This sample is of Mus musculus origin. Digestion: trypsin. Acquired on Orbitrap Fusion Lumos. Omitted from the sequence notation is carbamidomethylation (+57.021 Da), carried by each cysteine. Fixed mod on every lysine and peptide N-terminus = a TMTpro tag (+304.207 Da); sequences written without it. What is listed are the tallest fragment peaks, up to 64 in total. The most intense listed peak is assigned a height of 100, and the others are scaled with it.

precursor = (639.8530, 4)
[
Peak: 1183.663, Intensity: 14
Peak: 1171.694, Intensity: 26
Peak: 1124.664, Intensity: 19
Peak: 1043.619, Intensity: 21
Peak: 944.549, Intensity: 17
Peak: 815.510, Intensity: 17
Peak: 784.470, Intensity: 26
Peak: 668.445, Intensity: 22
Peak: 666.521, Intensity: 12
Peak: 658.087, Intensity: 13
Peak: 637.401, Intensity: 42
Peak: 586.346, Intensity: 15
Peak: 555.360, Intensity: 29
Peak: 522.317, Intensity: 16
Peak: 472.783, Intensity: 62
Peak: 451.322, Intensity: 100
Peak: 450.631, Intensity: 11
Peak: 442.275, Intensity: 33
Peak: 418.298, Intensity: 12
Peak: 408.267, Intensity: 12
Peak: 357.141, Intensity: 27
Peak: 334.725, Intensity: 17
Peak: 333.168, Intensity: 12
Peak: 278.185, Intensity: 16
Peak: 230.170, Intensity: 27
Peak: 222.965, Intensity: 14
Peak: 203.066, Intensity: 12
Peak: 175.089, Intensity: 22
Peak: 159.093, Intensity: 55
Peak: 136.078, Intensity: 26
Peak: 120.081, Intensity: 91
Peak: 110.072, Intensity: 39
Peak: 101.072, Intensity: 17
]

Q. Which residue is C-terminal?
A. It is lysine (K).

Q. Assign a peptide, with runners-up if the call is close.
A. HLLFEVQPGSDSSAFWK 99%

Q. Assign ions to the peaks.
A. y1 = 451.32, y2 = 637.40, y3 = 784.47, b1 = 442.28, b2 = 555.36, b2²⁺ = 278.19, b3 = 668.45, b3²⁺ = 334.73, b4 = 815.51, b5 = 944.55, b5²⁺ = 472.78, b6 = 1043.62, b6²⁺ = 522.32, b7 = 1171.69, b7²⁺ = 586.35, int. SD = 203.07, int. PGSD = 357.14, immonium Q = 101.07, immonium H = 110.07, immonium F = 120.08, immonium W = 159.09